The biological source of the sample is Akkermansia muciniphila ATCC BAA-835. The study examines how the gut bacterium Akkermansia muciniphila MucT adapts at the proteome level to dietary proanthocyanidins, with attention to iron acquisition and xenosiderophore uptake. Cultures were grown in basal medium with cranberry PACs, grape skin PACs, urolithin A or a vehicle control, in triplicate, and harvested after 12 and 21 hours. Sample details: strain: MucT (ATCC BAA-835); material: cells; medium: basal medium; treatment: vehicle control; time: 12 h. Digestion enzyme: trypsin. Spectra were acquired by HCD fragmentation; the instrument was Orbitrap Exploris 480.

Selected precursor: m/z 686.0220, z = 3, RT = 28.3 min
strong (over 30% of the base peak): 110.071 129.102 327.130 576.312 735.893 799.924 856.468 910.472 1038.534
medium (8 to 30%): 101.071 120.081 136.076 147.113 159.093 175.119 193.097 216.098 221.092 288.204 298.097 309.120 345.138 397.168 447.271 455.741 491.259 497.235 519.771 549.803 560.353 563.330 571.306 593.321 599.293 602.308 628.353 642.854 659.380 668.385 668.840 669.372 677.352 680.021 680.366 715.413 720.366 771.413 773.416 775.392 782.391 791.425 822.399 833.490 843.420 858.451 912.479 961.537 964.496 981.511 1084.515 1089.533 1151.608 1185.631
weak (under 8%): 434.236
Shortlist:
1. ESQLGAWVSHQSSVISGRK | 99%
PTMs: none; Calculated monoisotopic mass: 2055.0498 Da; Explained intensity: 45%; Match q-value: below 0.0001; From protein: Pyridoxamine 5'-phosphate oxidase (Amuc_1262, B2URK2); Protein positions: 129-147; Precursor neutral mass: 2055.044 Da; Order not fixed by the main ion series: E1-Q3, S12-V14, S16-R18
Labelled peaks:
  101.071 Imm-Q
  110.071 Imm-H
  129.102 y1-H2O
  147.113 y1
  159.093 Imm-W
  327.130 b3-H2O
  345.138 b3
  447.271 y4
  497.235 b5-H2O
  549.803 y10^2
  560.353 y5
  593.321 y11^2
  642.854 y12^2
  680.021 p-H2O^3
  735.893 y13^2
  771.413 y14^2
  791.425 y15-NH3^2
  799.924 y15^2
  833.490 y8
  856.468 y16^2
  961.537 y9
  1185.631 y11